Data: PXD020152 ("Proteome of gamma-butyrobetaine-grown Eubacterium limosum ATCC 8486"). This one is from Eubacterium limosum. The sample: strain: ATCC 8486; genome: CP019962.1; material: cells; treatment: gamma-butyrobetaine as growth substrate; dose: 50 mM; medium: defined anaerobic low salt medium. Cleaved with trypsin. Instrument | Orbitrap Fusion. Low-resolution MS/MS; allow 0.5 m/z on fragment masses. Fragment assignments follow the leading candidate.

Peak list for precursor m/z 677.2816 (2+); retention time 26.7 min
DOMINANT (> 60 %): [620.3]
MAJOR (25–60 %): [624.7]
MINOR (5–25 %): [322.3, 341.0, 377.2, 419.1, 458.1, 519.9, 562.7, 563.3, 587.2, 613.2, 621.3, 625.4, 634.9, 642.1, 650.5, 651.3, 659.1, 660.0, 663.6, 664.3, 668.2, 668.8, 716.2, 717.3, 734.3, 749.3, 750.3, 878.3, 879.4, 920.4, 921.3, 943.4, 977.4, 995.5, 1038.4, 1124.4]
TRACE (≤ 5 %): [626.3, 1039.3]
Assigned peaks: y2 at 322.3, y5 at 620.3, y6 at 749.3, y7 at 878.3, y8 at 1038.4, y8^2+ at 519.9, y9^2+ at 613.2, b5 at 734.3, y3-NH3 at 419.1, b3-H2O at 458.1, b4-H2O at 587.2, b5-H2O at 716.2, prec-H2O^2+ at 668.2, y5 iso1 at 621.3, b5-H2O iso1 at 717.3, y6 iso1 at 750.3, y7 iso1 at 879.4, y8 iso1 at 1039.3
Best hit: EWC(cam)EEPSNFR, probability 99%
Modified residues: carbamidomethylation on C3; Chemical formula: C58H80N16O20S; Calculated mass: 1352.5456 Da; Mass error: +2.3 ppm; Bonds covered: 6 of 9; Protein: Carbamoyl phosphate synthase small chain (carA, A0AAC9QTG3); Protein positions: 89-98; Protein's organism: Eubacterium limosum; Neutral mass: 1352.549 Da; Stretches of unproven order: P6-N8, F9-R10